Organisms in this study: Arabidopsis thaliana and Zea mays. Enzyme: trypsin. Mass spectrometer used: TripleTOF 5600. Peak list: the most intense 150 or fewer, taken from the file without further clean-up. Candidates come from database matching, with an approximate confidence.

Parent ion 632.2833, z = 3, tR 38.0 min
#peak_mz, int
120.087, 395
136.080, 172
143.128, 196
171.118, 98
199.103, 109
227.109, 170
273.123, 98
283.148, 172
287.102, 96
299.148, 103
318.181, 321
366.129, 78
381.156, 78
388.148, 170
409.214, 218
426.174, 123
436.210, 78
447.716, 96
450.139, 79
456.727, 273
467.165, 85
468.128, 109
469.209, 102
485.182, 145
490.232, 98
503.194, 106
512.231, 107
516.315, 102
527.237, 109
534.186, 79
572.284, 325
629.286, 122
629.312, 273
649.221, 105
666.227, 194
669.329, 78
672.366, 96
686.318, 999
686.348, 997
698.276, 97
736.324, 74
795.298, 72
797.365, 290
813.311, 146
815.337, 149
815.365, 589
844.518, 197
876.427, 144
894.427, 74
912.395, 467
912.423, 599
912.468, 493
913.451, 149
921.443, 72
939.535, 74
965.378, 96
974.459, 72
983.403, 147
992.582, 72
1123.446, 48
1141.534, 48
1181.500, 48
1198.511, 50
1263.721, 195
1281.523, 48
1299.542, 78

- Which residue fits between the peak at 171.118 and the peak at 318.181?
  Subtraction gives 147.063, which matches the residue mass of phenylalanine (F) (147.068).

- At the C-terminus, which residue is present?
  Arginine (R).

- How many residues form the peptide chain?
  A total of 17 residues.

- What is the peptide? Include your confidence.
  GLFYDTGNDPEGGYYAR (prob. 99%)

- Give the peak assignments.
  m/z 686.318: y6
m/z 912.423: y8
m/z 815.365: y7
m/z 572.284: y4
m/z 318.181: b3
m/z 797.365: y7-H2O
m/z 456.727: y8^2
m/z 629.312: y5
m/z 409.214: y3
m/z 388.148: int DTGN
m/z 983.403: b9
m/z 171.118: b2
m/z 273.123: int TGN
m/z 287.102: int GND
m/z 447.716: y8-H2O^2
m/z 965.378: b9-H2O
m/z 1299.542: y12
m/z 736.324: b7-H2O
m/z 894.427: y8-H2O
m/z 1198.511: y11
m/z 1123.446: y10-H2O
m/z 1141.534: y10
m/z 1181.500: y11-NH3
m/z 1281.523: y12-H2O